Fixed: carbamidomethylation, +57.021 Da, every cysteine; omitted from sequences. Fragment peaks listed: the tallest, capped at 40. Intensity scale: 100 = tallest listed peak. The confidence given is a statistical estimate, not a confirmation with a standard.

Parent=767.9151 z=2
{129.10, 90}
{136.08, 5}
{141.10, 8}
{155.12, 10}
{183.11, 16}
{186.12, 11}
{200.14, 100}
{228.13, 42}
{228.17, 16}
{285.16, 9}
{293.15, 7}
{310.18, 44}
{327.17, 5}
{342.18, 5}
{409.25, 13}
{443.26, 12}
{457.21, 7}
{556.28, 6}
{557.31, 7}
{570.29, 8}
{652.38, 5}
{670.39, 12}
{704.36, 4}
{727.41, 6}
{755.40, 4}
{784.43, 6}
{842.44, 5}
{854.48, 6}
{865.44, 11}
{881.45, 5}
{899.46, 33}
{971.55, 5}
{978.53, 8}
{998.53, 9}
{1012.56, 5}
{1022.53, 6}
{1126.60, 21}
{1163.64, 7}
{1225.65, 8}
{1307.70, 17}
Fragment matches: 310.18 y2 +KY, 409.25 y3 +V, 865.44 y8, 978.53 y9 +L, 1163.64 y11 +GK, 1307.70 y13 +GS, 228.13 b2 +NI, 285.16 b3 +G, 557.31 b6 +SGK, 670.39 b7 +L, 727.41 b8 +G, 784.43 b9 +G, 1126.60 b12 +NLD, 1225.65 b13 +V, 293.15 y2-NH3, 652.38 b7-H2O, 881.45 b10-NH3, 200.14 a2, 186.12 int(GK), 228.17 int(VK), 342.18 int(LGGN), 136.08 Imm-Y
Match: NIGSGKLGGNLDVKY (99%)
Mods: none | Molecular formula: C67H111N19O22 | Theoretical neutral mass: 1533.8151 Da | Explained intensity: 61% | Protein match: Probable voltage-dependent anion-selective channel (vdac-1, Q21752) | Protein positions: 49-63 | Taxon: Caenorhabditis elegans | Order taken from the database: N1-I2, G5-K6, N10-D12, K14-Y15

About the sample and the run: Taxonomy: Caenorhabditis elegans. Recorded for this sample: strain: syp-4::ha(ie29); gfp::cosa-1(meIs8); genotype: HA-tagged SYP-4, GFP-tagged COSA-1; material: meiotic nuclei from germline; time: young adult (48 hours after L1); medium: peptone-enriched nematode growth medium with E. coli OP50; treatment: bait: anti-HA antibody (SYP-4::HA); extract: anti-HA immunoprecipitation, in-gel digestion. Enzyme: chymotrypsin.